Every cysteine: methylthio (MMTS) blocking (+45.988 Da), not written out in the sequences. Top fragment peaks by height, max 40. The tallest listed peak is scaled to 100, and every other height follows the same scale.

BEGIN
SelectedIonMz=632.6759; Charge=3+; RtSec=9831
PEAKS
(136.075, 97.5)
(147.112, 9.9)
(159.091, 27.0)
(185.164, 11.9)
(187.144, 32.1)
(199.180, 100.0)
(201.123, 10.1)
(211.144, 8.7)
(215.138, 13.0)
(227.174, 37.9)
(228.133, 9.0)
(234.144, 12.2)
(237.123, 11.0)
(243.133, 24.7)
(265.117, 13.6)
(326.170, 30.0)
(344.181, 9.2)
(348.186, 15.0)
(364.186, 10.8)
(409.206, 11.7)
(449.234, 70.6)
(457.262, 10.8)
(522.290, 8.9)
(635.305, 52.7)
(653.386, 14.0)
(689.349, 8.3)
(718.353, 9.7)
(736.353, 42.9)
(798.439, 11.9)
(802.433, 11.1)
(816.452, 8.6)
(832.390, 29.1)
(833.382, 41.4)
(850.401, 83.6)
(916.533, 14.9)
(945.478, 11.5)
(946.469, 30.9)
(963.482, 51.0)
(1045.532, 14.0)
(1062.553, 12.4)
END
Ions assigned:
m/z 147.112: y1 +K
m/z 234.144: y2 +S
m/z 348.186: y3 +N
m/z 449.234: y4 +T
m/z 635.305: y5 +W
m/z 736.353: y6 +T
m/z 850.401: y7 +N
m/z 963.482: y8 +L
m/z 1062.553: y9 +V
m/z 227.174: b2 +LL
m/z 457.262: b4 +ET
m/z 718.353: y6-H2O
m/z 832.390: y7-H2O
m/z 945.478: y8-H2O
m/z 1045.532: y9-NH3
m/z 653.386: b6-H2O
m/z 816.452: b7-H2O
m/z 199.180: a2
m/z 187.144: internal-TI-CO
m/z 215.138: internal-TI
m/z 228.133: internal-LN
m/z 237.123: internal-TY-CO
m/z 243.133: internal-LE
m/z 265.117: internal-TY
m/z 326.170: internal-LET-H2O
m/z 344.181: internal-LET
m/z 364.186: internal-TYV
m/z 136.075: immonium Y
m/z 159.091: immonium W
Best match: LLETITYVLNTWTNSK 99%
Modifications: none | Mass error: +1.0 ppm | Bonds covered: 11 of 15 | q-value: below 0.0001 | Protein: Nucleoporin NUP188 (NUP188, P52593) | Protein's organism: Saccharomyces cerevisiae

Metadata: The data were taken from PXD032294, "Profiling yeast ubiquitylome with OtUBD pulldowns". The sample was sourced from Saccharomyces cerevisiae. Digestion was done with trypsin. Data acquired on Q Exactive.